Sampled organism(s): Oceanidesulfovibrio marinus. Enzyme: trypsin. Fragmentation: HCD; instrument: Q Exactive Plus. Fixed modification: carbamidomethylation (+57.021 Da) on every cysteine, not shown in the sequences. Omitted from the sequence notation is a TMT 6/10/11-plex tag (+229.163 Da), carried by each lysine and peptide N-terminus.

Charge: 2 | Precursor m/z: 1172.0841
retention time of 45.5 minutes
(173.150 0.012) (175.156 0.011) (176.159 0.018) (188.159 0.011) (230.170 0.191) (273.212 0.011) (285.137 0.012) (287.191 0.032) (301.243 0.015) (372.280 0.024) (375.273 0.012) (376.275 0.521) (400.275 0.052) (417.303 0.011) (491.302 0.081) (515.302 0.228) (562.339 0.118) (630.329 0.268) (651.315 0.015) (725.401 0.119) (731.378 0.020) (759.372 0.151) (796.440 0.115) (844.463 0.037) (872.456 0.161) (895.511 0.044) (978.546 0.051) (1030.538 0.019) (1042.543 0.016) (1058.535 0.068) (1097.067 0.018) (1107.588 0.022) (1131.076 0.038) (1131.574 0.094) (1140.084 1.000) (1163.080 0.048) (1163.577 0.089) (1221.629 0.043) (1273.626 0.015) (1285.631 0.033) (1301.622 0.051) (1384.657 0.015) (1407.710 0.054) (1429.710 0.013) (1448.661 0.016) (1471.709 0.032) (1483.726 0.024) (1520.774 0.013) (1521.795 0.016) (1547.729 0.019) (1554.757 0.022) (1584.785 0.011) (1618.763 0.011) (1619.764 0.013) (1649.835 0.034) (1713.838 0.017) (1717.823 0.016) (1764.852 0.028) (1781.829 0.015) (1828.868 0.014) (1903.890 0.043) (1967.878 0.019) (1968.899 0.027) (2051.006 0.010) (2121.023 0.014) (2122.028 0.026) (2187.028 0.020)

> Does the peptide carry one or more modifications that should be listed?
Yes, specifically oxidation on M10.

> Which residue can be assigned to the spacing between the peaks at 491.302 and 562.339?
A gap of 71.037 fits alanine (A), residue mass 71.037.

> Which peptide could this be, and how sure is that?
- GLDDEIWNEM(+15.99)VAYADK (99%)

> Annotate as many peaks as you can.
{"1140.084": "precursor-CH4SO++", "376.275": "y1", "630.329": "b4", "515.302": "b3", "230.170": "tag ion", "872.456": "b6", "759.372": "b5", "725.401": "y4", "562.339": "y3", "796.440": "y5", "1163.577": "precursor-NH3++", "491.302": "y2", "1058.535": "b7", "1407.710": "y10-CH4SO", "400.275": "b2", "1301.622": "b9", "978.546": "y7-CH4SO", "1163.080": "precursor-H2O++", "895.511": "y6", "1221.629": "y9-CH4SO", "1903.890": "b15-CH4SO", "844.463": "a6", "1649.835": "y12-CH4SO", "1285.631": "y9", "287.191": "b1", "1471.709": "y10", "1764.852": "y13-CH4SO", "1483.726": "b11-CH4SO", "372.280": "a2", "1554.757": "b12-CH4SO", "1107.588": "y8-CH4SO", "731.378": "a5", "1547.729": "b11", "1967.878": "b15", "1030.538": "a7", "1713.838": "y12", "1717.823": "b13-CH4SO", "1448.661": "b10", "1042.543": "y7", "1384.657": "b10-CH4SO", "1781.829": "b13", "1273.626": "a9", "1828.868": "y13", "1619.764": "b12 iso1", "1618.763": "b12", "1584.785": "y11"}

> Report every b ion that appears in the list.
b1, b2, b3, b4, b5, b6, b7, b9, b10, b11, b12, b13 and b15.